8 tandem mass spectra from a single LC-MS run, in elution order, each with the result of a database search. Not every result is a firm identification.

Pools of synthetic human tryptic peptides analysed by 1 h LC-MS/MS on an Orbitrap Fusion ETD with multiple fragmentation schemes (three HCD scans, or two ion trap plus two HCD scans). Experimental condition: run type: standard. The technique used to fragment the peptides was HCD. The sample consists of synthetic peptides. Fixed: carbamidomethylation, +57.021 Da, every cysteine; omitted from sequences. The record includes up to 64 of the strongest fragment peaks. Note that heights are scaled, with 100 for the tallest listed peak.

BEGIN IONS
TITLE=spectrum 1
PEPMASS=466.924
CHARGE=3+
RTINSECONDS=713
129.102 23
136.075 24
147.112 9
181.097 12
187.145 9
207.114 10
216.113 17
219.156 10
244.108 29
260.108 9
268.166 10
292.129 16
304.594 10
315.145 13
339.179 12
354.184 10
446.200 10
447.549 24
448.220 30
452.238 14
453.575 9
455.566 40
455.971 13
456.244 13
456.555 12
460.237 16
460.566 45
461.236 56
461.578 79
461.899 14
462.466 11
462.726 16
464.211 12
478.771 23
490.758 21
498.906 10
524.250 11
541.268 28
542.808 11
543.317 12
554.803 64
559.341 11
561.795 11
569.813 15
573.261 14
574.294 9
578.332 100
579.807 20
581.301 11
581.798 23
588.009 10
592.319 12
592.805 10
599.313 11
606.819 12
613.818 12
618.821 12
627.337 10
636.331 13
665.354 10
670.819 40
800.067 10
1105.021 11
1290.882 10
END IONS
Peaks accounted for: y1 +K (147.112), y4 +QRQ (559.341), y8++ (478.771), y9++ +K (542.808), y10++ +A (578.332), b2 +GW (244.108), b3 +A (315.145), y1-H2O (129.102), y10-NH3++ (569.813), a2 (216.113)
Proposed peptide: GWAKPTQAQRQK
Conf.: 90%
Theoretical neutral mass: 1397.7528 Da; Cleavages seen: 5 of 11

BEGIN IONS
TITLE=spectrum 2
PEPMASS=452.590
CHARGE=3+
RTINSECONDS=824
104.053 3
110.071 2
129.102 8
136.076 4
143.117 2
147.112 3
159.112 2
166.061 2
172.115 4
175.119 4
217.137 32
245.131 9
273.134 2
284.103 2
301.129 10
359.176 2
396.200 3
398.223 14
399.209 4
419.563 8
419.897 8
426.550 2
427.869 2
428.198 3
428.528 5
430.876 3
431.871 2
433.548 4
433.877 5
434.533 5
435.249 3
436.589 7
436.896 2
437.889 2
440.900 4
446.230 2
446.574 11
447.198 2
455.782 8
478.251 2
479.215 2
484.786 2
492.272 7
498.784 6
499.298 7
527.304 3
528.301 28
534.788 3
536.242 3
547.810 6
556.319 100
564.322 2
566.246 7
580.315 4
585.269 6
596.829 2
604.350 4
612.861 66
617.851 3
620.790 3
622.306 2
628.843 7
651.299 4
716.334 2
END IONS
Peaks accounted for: y1 +K (147.112), y8++ (455.782), y9++ +S (499.298), y10++ +N (556.319), y11++ +L (612.861), b2 +ML (245.131), b3 +N (359.176), y1-H2O (129.102), y10-NH3++ (547.810), y11-NH3++ (604.350), b4-H2O (428.198), a2 (217.137), immonium M (104.053)
Proposed peptide: MLNSPGTRRPVK
Conf.: 90%
Theoretical neutral mass: 1354.7503 Da; Cleavages seen: 5 of 11

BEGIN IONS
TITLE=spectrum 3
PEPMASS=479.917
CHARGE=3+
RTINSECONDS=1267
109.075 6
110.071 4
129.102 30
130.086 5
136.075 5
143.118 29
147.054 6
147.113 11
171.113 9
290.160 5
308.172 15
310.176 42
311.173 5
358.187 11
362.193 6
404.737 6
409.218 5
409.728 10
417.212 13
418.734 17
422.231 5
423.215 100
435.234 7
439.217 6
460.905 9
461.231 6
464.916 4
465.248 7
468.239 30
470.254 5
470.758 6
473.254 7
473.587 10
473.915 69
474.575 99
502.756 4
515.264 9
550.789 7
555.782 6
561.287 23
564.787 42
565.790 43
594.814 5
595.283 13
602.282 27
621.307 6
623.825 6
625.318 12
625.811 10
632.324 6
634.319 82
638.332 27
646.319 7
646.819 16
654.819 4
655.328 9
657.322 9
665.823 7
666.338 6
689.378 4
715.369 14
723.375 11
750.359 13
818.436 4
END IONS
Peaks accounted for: y1 +K (147.113), y2 +Y (310.176), y3 +E (439.217), y4 +Y (602.282), y5 +L (715.369), y5++ (358.187), y6++ +K (422.231), y8++ +GE (515.264), y9++ +T (565.790), y10++ +H (634.319), y10+++ (423.215), b2 +GI (171.113), b3 +H (308.172), b4 +T (409.218), b6 +GE (595.283), b7 +K (723.375), b7++ (362.193), b8++ +L (418.734), b10++ +YE (564.787), b11++ +Y (646.319), y1-H2O (129.102), y1-NH3 (130.086), y10-H2O++ (625.318), y10-NH3++ (625.811), b3-H2O (290.160), b8-H2O++ (409.728), b10-H2O++ (555.782), a2 (143.118), p-H2O+++ (473.915), immonium H (110.071), immonium Y (136.075)
Proposed peptide: GIHTGEKLYEYK
Conf.: 99%
Theoretical neutral mass: 1436.7300 Da; Cleavages seen: 9 of 11

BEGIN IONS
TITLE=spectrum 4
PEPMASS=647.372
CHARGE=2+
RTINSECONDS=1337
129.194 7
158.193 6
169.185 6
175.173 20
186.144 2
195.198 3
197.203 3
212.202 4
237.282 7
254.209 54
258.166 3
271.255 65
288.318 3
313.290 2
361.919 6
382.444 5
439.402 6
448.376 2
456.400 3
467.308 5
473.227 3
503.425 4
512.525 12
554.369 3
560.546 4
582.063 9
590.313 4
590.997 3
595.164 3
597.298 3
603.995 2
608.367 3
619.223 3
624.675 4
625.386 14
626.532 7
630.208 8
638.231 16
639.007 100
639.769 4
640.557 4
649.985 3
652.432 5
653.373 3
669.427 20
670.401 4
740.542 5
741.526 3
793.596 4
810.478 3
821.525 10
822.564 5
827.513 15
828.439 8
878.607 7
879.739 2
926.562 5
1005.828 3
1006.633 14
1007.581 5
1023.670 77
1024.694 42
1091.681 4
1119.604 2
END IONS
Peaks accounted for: -
Proposed peptide: NRPVSAPVGQLR
Conf.: 60%
Also possible: something unlisted, 40%

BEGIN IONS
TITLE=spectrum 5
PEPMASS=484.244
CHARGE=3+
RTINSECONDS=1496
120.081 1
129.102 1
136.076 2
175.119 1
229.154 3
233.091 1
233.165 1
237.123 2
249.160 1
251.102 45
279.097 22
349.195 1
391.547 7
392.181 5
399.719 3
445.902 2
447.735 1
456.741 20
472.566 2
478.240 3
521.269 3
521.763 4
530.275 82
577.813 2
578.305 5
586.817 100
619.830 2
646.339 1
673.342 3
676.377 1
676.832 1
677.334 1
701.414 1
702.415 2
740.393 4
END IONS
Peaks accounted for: y1 +R (175.119), y6++ (349.195), y7++ +T (399.719), y8++ +N (456.741), y9++ +F (530.275), y10++ +L (586.817), y10+++ (391.547), y11+++ +Y (445.902), b2 +DY (279.097), b3 +L (392.181), y8-H2O++ (447.735), y9-H2O++ (521.269), y9-NH3++ (521.763), y10-H2O++ (577.813), y10-NH3++ (578.305), a2 (251.102), p-H2O+++ (478.240), immonium F (120.081), immonium Y (136.076)
Proposed peptide: DYLFNTHTGARR
Conf.: 99%
Theoretical neutral mass: 1449.7113 Da; Cleavages seen: 7 of 11

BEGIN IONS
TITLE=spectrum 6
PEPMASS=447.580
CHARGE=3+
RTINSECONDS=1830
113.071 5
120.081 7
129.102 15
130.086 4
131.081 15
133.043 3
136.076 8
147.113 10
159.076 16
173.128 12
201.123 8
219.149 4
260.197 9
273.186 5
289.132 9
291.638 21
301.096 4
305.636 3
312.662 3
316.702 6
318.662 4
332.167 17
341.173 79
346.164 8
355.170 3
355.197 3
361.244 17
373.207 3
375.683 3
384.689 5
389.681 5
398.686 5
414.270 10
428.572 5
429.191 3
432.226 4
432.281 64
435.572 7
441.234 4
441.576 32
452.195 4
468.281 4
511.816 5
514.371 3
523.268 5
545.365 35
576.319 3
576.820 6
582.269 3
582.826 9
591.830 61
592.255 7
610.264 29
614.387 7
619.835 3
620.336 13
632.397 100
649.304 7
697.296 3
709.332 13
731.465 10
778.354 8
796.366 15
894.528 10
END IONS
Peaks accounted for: y1 +K (147.113), y2 +L (260.197), y3 +T (361.244), y4 +A (432.281), y5 +L (545.365), y5++ (273.186), y6 +S (632.397), y6++ (316.702), y7 +V (731.465), y8 +Y (894.528), y9++ +K (511.816), y10++ +C (591.830), y11+++ +T (428.572), b2 +GT (159.076), b5 +CKY (610.264), b5++ (305.636), b6 +V (709.332), b6++ (355.170), b7 +S (796.366), b7++ (398.686), y1-H2O (129.102), y1-NH3 (130.086), y4-H2O (414.270), y6-H2O (614.387), y10-H2O++ (582.826), b3-H2O (301.096), b4-H2O (429.191), b5-H2O (592.255), b6-H2O++ (346.164), b7-H2O (778.354), b7-H2O++ (389.681), a2 (131.081), a5 (582.269), p-H2O+++ (441.576), int. SL-CO (173.128), int. SL (201.123), int. CK (289.132), int. SLAT (373.207), int. CKY (452.195), immonium C(cam) (133.043), immonium Y (136.076)
Proposed peptide: GTCKYVSLATLK
Conf.: 99%
Theoretical neutral mass: 1339.7170 Da; Cleavages seen: 11 of 11

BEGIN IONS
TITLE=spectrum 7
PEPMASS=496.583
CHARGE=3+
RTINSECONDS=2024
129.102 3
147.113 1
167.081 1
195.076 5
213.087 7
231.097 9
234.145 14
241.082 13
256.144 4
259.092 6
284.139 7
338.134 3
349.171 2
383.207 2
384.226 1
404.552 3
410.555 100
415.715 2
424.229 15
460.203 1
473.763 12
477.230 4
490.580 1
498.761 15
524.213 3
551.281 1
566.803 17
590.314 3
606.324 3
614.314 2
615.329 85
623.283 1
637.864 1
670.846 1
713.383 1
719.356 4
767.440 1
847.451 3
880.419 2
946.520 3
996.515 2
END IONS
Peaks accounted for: y1 +K (147.113), y2 +S (234.145), y3 +D (349.171), y4 +Q (477.230), y5 +L (590.314), y6 +E (719.356), y7 +K (847.451), y7++ (424.229), y8 +V (946.520), y8++ (473.763), y9++ +W (566.803), y10++ +P (615.329), y10+++ (410.555), b2 +EE (259.092), y1-H2O (129.102), y4-NH3 (460.203), y7-NH3++ (415.715), y10-H2O++ (606.324), y11-H2O++ (670.846), b2-H2O (241.082), b3-H2O (338.134), b4-H2O (524.213), b5-H2O (623.283), b7-H2O (880.419), a2 (231.097), p-H2O+++ (490.580), int. PW-CO (256.144), int. PW (284.139), int. PWV (383.207)
Proposed peptide: EEPWVKELQDSK
Conf.: 99%
Theoretical neutral mass: 1486.7304 Da; Cleavages seen: 10 of 11

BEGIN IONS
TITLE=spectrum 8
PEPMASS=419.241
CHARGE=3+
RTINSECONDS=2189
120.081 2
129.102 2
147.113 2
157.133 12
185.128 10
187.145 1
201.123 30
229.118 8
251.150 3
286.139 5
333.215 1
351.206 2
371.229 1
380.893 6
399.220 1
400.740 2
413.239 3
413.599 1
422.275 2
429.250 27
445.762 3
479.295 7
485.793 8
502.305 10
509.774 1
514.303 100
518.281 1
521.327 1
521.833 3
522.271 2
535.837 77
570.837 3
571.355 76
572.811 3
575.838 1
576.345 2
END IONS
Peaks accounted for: y6++ (351.206), y7++ +V (400.740), y8++ +G (429.250), y9++ +L (485.793), y10++ +G (514.303), b2 +DL (229.118), b3 +G (286.139), b4 +L (399.220), a2 (201.123), a4 (371.229), p-H2O+++ (413.239)
Proposed peptide: DLGLGVGELRAR
Conf.: 99%
Theoretical neutral mass: 1254.7044 Da; Cleavages seen: 5 of 11